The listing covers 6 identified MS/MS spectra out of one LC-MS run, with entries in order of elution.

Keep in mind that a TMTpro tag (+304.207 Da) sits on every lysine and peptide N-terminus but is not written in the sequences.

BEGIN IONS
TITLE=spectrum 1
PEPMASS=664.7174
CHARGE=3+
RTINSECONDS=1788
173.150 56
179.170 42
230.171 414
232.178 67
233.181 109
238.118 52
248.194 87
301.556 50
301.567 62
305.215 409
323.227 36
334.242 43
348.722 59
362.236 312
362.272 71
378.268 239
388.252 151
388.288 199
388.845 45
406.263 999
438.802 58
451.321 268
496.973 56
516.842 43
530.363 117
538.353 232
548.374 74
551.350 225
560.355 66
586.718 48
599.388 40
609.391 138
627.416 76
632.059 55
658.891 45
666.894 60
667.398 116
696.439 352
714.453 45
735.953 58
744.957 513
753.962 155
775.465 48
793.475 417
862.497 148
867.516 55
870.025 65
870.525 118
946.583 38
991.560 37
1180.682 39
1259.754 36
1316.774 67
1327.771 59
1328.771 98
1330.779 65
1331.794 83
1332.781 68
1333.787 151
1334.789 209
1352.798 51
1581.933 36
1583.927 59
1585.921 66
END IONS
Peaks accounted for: 451.321: y1 | 538.353: y2 | 609.391: y3 | 793.475: y5 | 406.263: b1 | 516.842: b4++ | 775.465: y5-H2O | 862.497: y6-H3PO4 | 744.957: y9-H3PO4++ | 551.350: b5-H3PO4++ | 378.268: a1 | 632.059: p-H3PO4+++ | 530.363: internal PK | 627.416: internal PPK | 305.215: cleaved tag
Peptide call: TPPKS[+79.9663]PSASK (0.99)
Share of listed intensity explained: 47% | Bond coverage: 6 of 9 | Residues whose order the peaks leave open: P2-K4, P6-S7

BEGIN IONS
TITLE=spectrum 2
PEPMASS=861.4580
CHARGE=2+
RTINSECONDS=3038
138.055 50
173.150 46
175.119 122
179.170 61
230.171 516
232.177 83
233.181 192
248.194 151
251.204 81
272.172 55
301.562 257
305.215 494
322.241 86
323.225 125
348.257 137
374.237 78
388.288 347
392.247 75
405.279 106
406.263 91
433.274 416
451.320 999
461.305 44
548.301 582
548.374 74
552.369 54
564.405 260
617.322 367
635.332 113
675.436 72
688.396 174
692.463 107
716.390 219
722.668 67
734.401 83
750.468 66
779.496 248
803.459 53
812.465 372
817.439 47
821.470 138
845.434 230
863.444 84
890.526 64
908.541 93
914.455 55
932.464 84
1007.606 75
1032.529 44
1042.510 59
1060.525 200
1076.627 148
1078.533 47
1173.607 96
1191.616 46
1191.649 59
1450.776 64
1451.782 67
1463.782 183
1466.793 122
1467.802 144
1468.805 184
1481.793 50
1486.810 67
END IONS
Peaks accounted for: 451.320: y1 | 564.405: y2 | 692.463: y3 | 779.496: y4 | 908.541: y5 | 1007.606: y6 | 433.274: b1 | 548.301: b2 | 675.436: y3-NH3 | 890.526: y5-H2O | 1076.627: y7-H3PO4 | 1191.649: y8-H3PO4 | 617.322: b3-H3PO4 | 716.390: b4-H3PO4 | 845.434: b5-H3PO4 | 932.464: b6-H3PO4 | 1060.525: b7-H3PO4 | 1173.607: b8-H3PO4 | 405.279: a1 | 812.465: p-H3PO4++ | 305.215: cleaved tag
Peptide call: QDS[+79.9663]VESQLK (0.85)
Share of listed intensity explained: 53% | Bond coverage: 8 of 8 | Residues whose order the peaks leave open: none

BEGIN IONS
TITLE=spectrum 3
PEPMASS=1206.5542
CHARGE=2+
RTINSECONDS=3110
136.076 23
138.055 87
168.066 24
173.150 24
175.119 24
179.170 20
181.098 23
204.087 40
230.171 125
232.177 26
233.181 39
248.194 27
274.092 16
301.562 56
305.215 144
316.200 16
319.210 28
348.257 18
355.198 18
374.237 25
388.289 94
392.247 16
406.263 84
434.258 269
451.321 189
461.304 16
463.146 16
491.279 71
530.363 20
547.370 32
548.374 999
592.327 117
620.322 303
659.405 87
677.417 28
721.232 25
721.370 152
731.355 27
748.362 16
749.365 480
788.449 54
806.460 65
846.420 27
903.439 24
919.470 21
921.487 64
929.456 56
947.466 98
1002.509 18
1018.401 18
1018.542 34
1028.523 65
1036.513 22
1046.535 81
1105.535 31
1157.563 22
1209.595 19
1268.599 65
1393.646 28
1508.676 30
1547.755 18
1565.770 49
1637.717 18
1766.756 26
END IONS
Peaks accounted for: 451.321: y1 | 548.374: y2 | 677.417: y3 | 806.460: y4 | 921.487: y5 | 1036.513: y6 | 434.258: b1 | 491.279: b2 | 620.322: b3 | 749.365: b4 | 846.420: b5 | 947.466: b6 | 1046.535: b7 | 1209.595: b8 | 530.363: y2-H2O | 659.405: y3-H2O | 788.449: y4-H2O | 1105.535: y7-H3PO4 | 1268.599: y8-H3PO4 | 1565.770: y11-H3PO4 | 731.355: b4-H2O | 929.456: b6-H2O | 1028.523: b7-H2O | 1393.646: b10-H3PO4 | 1508.676: b11-H3PO4 | 1637.717: b12-H3PO4 | 1766.756: b13-H3PO4 | 406.263: a1 | 592.327: a3 | 721.370: a4 | 919.470: a6 | 1018.542: a7 | 1157.563: p-H3PO4++ | 136.076: Imm-Y | 305.215: cleaved tag
Peptide call: EGEEPTVYS[+79.9663]DDEEPK (0.99)
Share of listed intensity explained: 81% | Bond coverage: 14 of 14 | Residues whose order the peaks leave open: none

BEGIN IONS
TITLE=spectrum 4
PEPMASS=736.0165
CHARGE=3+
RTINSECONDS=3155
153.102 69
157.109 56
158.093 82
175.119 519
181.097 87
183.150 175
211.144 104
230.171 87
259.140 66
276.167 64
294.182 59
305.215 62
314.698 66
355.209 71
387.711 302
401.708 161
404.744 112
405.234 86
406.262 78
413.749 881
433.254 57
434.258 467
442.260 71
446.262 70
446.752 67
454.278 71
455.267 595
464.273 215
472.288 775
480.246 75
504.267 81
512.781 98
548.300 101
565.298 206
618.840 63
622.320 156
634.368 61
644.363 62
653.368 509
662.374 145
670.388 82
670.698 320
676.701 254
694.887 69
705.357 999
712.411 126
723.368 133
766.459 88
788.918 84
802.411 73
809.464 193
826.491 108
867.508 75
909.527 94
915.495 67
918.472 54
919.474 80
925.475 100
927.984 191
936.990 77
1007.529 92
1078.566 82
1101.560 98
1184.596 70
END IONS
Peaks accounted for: 175.119: y1 | 276.167: y2 | 472.288: y4 | 314.698: y5++ | 826.491: y7 | 413.749: y7++ | 434.258: b1 | 565.298: b2 | 622.320: b3 | 157.109: y1-H2O | 158.093: y1-NH3 | 259.140: y2-NH3 | 454.278: y4-H2O | 712.411: y6-NH3 | 809.464: y7-NH3 | 404.744: y7-H2O++ | 405.234: y7-NH3++ | 909.527: y8-H3PO4 | 512.781: y9-H3PO4++ | 548.300: y10-H3PO4++ | 653.368: y12-H3PO4++ | 705.357: b4-H3PO4 | 802.411: b5-H3PO4 | 915.495: b6-H3PO4 | 1101.560: b8-H3PO4 | 406.262: a1 | 183.150: internal PL-CO | 211.144: internal PL | 355.209: internal PTR | 305.215: cleaved tag
Peptide call: EMGT[+79.9663]PLADT[+79.9663]PTRPVTR (0.99)
Share of listed intensity explained: 61% | Bond coverage: 8 of 15 | Residues whose order the peaks leave open: T4-T9, P10-T11, P13-V14

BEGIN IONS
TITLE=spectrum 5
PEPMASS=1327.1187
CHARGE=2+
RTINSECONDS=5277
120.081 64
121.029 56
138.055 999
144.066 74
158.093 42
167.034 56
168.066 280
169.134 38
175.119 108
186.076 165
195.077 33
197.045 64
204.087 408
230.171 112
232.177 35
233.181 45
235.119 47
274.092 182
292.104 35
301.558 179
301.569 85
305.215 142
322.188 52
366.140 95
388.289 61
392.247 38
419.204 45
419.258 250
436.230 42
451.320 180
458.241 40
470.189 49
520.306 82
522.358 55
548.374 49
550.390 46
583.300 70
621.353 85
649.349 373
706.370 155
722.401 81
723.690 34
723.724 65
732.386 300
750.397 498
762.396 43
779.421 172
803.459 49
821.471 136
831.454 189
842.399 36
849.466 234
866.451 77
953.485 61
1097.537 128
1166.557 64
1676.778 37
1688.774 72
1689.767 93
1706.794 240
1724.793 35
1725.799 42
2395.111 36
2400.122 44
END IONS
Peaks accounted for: 175.119: y1 | 322.188: y2 | 436.230: y3 | 583.300: y4 | 779.421: y6 | 866.451: y7 | 953.485: y8 | 1097.537: y10 | 419.258: b1 | 520.306: b2 | 649.349: b3 | 750.397: b4 | 849.466: b5 | 158.093: y1-NH3 | 419.204: y3-NH3 | 762.396: y6-NH3 | 1166.557: y11-H3PO4 | 1706.794: y16-H3PO4 | 732.386: b4-H2O | 831.454: b5-H2O | 621.353: a3 | 722.401: a4 | 821.471: a5 | 458.241: internal PVFN | 120.081: Imm-F | 305.215: cleaved tag
Peptide call: NTETVPSQNNS[+79.9663]GSSSPVFNFR (0.90); alternatively NTETVPS[+79.9663]QNNSGSSSPVFNFR (0.10)
The doubt is over which residue is modified.
Share of listed intensity explained: 46% | Bond coverage: 13 of 20 | Residues whose order the peaks leave open: P6-S11, G12-S13, P16-V17

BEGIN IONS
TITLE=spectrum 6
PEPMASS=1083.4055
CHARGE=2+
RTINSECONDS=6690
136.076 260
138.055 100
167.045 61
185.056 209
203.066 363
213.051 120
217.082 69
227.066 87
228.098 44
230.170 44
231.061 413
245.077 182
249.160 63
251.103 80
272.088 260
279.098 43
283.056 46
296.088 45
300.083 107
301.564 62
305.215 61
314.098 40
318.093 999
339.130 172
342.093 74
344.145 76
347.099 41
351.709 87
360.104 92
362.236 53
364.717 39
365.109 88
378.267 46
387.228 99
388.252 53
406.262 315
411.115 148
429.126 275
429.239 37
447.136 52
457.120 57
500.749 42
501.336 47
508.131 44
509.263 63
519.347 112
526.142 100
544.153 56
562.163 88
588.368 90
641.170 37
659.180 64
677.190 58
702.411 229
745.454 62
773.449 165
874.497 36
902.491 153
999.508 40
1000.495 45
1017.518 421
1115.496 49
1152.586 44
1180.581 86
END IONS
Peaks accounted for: 406.262: b1 | 519.347: b2 | 1115.496: b7 | 203.066: y2-H3PO4 | 318.093: y3-H3PO4 | 447.136: y4-H3PO4 | 562.163: y5-H3PO4 | 677.190: y6-H3PO4 | 501.336: b2-H2O | 588.368: b3-H3PO4 | 702.411: b4-H3PO4 | 773.449: b5-H3PO4 | 902.491: b6-H3PO4 | 1017.518: b7-H3PO4 | 1180.581: b8-H3PO4 | 378.267: a1 | 217.082: internal ED-CO | 227.066: internal ED-H2O | 231.061: internal DD | 245.077: internal ED | 251.103: internal DY-CO | 279.098: internal DY | 342.093: internal DDE-H2O | 344.145: internal LDD | 360.104: internal DDE | 136.076: Imm-Y | 305.215: cleaved tag
Peptide call: TLS[+79.9663]NAEDYLDDEDS[+79.9663]D (0.99)
Share of listed intensity explained: 61% | Bond coverage: 3 of 14 | Residues whose order the peaks leave open: S3-D7, Y8-D15

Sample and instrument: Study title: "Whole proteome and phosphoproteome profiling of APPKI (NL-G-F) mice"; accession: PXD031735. Sample organism: Mus musculus. The proteins underwent trypsin digestion. Instrument: Q Exactive HF, HCD.